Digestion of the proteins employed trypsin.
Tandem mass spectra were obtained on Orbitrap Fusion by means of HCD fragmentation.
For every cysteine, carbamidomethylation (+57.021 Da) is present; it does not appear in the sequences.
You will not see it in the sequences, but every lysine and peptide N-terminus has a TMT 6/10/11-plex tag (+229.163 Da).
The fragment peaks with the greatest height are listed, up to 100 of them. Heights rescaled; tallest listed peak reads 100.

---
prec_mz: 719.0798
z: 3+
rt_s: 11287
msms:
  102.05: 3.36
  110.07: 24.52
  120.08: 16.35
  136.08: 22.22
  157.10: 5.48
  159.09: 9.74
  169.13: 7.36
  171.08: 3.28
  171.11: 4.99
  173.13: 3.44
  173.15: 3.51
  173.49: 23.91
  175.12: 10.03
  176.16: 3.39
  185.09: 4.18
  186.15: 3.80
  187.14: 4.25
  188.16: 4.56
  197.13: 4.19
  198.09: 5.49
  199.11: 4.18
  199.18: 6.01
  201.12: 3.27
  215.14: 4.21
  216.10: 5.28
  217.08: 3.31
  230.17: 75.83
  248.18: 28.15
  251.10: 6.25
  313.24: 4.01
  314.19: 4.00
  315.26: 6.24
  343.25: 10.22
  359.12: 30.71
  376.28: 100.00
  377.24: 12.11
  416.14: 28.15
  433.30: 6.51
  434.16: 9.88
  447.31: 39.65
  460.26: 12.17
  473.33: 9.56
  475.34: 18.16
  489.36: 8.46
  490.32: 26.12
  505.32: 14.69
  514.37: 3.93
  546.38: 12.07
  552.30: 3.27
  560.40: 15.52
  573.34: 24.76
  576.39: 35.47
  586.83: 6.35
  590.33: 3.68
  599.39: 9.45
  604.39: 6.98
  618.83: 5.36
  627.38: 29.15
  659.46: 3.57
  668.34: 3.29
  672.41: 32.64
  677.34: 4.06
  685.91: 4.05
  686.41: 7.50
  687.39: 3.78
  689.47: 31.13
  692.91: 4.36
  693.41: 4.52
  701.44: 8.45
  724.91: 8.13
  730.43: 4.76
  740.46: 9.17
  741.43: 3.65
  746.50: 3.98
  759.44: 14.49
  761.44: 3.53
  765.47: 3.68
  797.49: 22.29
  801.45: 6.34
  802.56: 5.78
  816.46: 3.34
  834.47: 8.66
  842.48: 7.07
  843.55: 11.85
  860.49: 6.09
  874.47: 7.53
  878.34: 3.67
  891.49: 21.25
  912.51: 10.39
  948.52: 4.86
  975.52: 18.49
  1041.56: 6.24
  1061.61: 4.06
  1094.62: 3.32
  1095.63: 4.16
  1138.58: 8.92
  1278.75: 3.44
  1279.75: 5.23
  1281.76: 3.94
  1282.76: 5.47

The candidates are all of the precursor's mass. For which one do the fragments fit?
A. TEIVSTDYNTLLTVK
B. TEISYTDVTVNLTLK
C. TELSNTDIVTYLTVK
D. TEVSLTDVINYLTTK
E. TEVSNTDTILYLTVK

It's A: TEIVSTDYNTLLTVK. The counts of b and y ions that match are 12 for A, 5 for B, 6 for C, 5 for D and 5 for E.

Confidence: 99%
Annotated peaks: 376.28 is y1 +K, 475.34 is y2 +V, 576.39 is y3 +T, 689.47 is y4 +L, 802.56 is y5 +L, 460.26 is b2 +TE, 573.34 is b3 +I, 672.41 is b4 +V, 759.44 is b5 +S, 860.49 is b6 +T, 975.52 is b7 +D, 1138.58 is b8 +Y, 741.43 is b5-18, 842.48 is b6-18, 102.05 is imm(E), 136.08 is imm(Y), 230.17 is whole tag